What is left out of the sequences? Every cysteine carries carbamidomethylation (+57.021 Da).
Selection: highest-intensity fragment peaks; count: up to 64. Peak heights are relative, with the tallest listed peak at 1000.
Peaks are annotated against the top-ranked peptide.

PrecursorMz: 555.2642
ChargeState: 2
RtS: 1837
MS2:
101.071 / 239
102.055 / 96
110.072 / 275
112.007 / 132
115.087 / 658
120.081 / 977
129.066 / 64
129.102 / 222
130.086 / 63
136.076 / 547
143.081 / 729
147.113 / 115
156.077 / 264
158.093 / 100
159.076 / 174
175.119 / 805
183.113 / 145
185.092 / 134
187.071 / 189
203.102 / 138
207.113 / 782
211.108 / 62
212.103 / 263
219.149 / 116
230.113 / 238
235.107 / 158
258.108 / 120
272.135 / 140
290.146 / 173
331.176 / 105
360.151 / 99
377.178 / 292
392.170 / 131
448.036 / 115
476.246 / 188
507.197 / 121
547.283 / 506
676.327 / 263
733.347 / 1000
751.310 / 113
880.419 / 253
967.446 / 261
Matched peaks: {"Imm-E": 102.055, "a2": 115.087, "Imm-F": 120.081, "b2": 143.081, "y1-17": 158.093, "internal-AS": 159.076, "y1": 175.119, "internal-GE": 187.071, "internal-SF-28": 207.113, "b3-18": 212.103, "b3": 230.113, "internal-SF": 235.107, "internal-GEA": 258.108, "y2-18": 272.135, "y2": 290.146, "y3-17": 360.151, "b4": 377.178, "y4": 476.246, "y5": 547.283, "y6": 676.327, "b8": 733.347, "y8": 880.419, "y9": 967.446}
Best match: AASFGEAVSDR, 0.99
Modified residues: none
Calculated monoisotopic mass: 1108.5149 Da
Mass error: -0.9 ppm
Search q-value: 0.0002
Measured neutral mass: 1108.514 Da
Stretches of unproven order: none

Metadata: Taxonomy: Synechococcus elongatus PCC 7942 = FACHB-805. The sample: strain: PCC 7942; material: isolated thylakoid membranes; genotype: wild type; medium: BG11; treatment: growth light (40 µmol photons m-2 s-1); time: 14 days. Digest: trypsin. Source instrument: Q Exactive.